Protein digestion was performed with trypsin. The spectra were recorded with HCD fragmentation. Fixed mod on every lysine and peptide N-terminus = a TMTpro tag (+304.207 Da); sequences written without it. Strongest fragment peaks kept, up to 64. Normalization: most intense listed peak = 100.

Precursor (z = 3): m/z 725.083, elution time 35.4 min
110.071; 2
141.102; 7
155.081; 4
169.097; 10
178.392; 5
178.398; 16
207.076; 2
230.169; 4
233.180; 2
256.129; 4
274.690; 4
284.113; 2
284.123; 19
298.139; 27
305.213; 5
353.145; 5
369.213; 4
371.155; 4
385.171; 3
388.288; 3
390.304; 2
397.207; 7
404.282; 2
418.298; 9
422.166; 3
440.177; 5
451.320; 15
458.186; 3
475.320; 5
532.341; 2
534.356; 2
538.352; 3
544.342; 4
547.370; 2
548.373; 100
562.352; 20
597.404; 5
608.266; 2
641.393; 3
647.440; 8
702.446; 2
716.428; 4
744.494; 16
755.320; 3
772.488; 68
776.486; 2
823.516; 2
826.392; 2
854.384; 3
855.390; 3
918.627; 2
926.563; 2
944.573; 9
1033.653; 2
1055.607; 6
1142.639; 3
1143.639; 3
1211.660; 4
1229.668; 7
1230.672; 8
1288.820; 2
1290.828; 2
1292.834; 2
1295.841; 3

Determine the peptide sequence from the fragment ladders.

From precursor m/z 725.083 and charge 3+, the neutral mass comes to 2172.227 Da.

The y series goes from the C-terminus, and its starting value is water plus a proton (19.018):
y1 451.320: +432.302 = K(+304.21)
y2 548.373: +97.053 = P
y3 647.440: +99.067 = V
y4 776.486: +129.046 = E
y6 944.573: +168.087 = a gap that may be A + P (this step gives no order)
Difference between MH+ and the last y ion: 1228.66 = a stretch that the mass alone does not identify

Stepping through the b ions from the N-terminus, beginning from a proton (1.007):
b1 418.298: +417.291 = L/I with the terminal +304.21
b2 475.320: +57.022 = G
b3 562.352: +87.032 = S
b5 772.488: +210.136 = a gap that may be L/I + P (this step gives no order)
b7 926.563: +154.075 = a gap that may be G + P (this step gives no order)
b8 1055.607: +129.044 = E
b9 1142.639: +87.032 = S
b10 1229.668: +87.029 = S

Putting the steps together: LGS[gap 210.136][gap 154.075]ESS[gap 168.087]EVPK. This is not a full sequence. L is written for L/I.

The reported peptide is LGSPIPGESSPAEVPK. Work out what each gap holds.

210.136 = PI (calculated 210.137)
154.075 = PG (calculated 154.074)
168.087 = PA (calculated 168.090)
Calculated mass 2172.229 Da; observed 2172.227 Da.

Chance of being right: 99%
Peak identities: 141.10 (internal PA-CO), 155.08 (internal PG), 169.10 (internal PA), 256.13 (internal SPA), 274.69 (y2²⁺), 284.12 (internal PGE), 298.14 (internal PAE), 305.21 (intact tag), 371.16 (internal PGES), 385.17 (internal SPAE), 390.30 (a1), 397.21 (internal IPGE), 418.30 (b1), 451.32 (y1), 458.19 (internal PGESS), 475.32 (b2), 534.36 (a3), 544.34 (b3-H2O), 548.37 (y2), 562.35 (b3), 641.39 (b4-H2O), 647.44 (y3), 744.49 (a5), 772.49 (b5), 776.49 (y4), 926.56 (b7), 944.57 (y6), 1055.61 (b8), 1142.64 (b9), 1143.64 (b9+i), 1211.66 (b10-H2O), 1229.67 (b10), 1230.67 (b10+i)